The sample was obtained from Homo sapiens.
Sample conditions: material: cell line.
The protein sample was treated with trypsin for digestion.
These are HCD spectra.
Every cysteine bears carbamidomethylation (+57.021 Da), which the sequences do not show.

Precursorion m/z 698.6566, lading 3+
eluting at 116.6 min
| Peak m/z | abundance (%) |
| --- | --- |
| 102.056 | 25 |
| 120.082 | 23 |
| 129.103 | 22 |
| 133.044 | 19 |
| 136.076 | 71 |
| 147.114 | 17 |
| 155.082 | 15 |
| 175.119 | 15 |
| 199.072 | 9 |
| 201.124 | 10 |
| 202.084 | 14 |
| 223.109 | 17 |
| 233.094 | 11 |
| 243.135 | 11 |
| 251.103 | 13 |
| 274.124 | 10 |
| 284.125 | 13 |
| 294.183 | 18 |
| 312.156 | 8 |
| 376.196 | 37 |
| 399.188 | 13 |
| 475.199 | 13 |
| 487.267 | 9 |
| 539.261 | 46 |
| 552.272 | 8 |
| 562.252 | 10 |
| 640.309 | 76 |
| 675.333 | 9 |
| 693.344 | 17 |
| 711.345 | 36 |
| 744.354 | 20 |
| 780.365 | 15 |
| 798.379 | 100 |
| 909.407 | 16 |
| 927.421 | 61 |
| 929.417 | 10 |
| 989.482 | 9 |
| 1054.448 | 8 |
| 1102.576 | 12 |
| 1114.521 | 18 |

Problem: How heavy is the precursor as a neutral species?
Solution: 2092.948 Da [(m/z − 1.00728) × 3].

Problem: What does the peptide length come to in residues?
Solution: Number of residues: 18.

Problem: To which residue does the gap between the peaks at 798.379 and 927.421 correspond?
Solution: The gap amounts to 129.042; the matching residue is glutamate (E) at residue mass 129.043.

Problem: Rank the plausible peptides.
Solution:
* YSESLLCSNLESATYSNR (almost certain, 99%)

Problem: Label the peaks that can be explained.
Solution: 102.056 = immonium E; 133.044 = immonium C(cam); 136.076 = immonium Y; 175.119 = y1; 201.124 = int(SL); 202.084 = int(SN); 223.109 = a2; 233.094 = b2-H2O; 243.135 = int(LE); 251.103 = b2; 274.124 = int(LC); 376.196 = y3; 475.199 = int(LCSN); 539.261 = y4; 562.252 = b5-H2O; 640.309 = y5; 675.333 = b6-H2O; 693.344 = b6; 711.345 = y6; 780.365 = y7-H2O; 798.379 = y7; 909.407 = y8-H2O; 927.421 = y8; 1054.448 = b9

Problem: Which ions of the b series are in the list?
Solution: b2, b6 and b9.

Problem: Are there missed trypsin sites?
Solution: Zero missed sites.

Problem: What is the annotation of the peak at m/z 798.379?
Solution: Ion: y7. m/z: 798.379. Corresponds to the last 7 residues (SATYSNR), charge 1+.